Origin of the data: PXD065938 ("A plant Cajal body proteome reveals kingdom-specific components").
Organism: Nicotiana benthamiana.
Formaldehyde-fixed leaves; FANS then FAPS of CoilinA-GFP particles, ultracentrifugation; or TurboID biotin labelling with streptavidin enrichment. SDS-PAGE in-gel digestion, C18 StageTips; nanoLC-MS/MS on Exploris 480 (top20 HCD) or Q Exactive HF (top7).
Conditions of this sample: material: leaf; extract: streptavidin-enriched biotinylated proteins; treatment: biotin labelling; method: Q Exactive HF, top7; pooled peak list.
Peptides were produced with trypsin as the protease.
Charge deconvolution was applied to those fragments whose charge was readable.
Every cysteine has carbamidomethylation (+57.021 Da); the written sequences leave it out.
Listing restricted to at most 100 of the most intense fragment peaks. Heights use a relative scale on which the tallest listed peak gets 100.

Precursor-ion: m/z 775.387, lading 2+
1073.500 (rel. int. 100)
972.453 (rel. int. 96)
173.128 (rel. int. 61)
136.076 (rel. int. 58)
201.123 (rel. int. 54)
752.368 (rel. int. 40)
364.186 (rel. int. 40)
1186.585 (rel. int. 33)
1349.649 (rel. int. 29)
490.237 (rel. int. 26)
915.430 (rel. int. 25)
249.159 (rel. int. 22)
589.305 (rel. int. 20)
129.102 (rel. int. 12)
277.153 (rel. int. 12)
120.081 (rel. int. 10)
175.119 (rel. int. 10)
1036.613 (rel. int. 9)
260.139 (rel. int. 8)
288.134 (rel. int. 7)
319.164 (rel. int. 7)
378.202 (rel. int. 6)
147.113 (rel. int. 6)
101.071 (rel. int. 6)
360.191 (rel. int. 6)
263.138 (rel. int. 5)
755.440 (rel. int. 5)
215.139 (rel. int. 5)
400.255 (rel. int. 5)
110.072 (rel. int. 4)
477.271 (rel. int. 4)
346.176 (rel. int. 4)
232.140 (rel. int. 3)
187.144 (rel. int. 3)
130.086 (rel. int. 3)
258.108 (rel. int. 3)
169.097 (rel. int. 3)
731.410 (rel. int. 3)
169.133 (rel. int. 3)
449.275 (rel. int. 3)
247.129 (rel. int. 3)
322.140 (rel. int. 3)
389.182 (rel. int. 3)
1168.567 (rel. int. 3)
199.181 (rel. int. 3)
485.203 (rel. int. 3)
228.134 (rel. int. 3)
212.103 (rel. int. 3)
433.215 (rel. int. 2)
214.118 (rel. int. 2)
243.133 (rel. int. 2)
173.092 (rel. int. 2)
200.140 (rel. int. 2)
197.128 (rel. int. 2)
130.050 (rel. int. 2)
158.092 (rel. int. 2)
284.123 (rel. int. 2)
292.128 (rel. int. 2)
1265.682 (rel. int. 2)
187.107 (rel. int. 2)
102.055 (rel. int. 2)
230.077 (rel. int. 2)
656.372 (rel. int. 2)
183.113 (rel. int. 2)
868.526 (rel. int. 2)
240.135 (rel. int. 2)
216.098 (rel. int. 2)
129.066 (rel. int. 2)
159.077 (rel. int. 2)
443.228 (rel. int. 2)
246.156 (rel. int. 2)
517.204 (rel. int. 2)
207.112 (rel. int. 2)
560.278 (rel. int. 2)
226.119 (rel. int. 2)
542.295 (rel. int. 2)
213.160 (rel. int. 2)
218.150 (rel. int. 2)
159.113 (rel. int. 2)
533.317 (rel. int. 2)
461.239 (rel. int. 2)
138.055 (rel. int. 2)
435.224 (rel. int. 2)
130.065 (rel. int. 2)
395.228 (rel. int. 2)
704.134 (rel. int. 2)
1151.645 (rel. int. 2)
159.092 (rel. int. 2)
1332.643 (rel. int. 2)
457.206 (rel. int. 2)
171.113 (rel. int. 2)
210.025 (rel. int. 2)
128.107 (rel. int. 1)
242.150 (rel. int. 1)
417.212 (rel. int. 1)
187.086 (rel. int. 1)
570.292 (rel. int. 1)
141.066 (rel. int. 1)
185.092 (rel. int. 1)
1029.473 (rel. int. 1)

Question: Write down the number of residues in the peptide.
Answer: Its length is 14 residues.

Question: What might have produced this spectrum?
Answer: TVYLTGYYVGNSGR
Estimated probability: 99%

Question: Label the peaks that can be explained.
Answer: 136.08: imm(Y), 141.07: TG-H2O internal, 158.09: y1-NH3, 159.08: TG internal, 173.13: a2, 175.12: y1, 183.11: b2-H2O, 187.14: LT-CO internal, 197.13: LT-H2O internal, 201.12: b2, 215.14: LT internal, 232.14: y2, 249.16: YL-CO internal, 263.14: VY internal, 277.15: YL internal, 322.14: TGY internal, 346.18: b3-H2O, 360.19: YLT-H2O internal, 364.19: b3, 378.20: YLT internal, 433.22: y4, 435.22: YLTG internal, 449.28: a4, 477.27: b4, 485.20: TGYY internal, 490.24: y5, 589.31: y6, 752.37: y7, 915.43: y8, 972.45: y9, 1073.50: y10, 1168.57: y11-H2O, 1186.59: y11, 1349.65: y12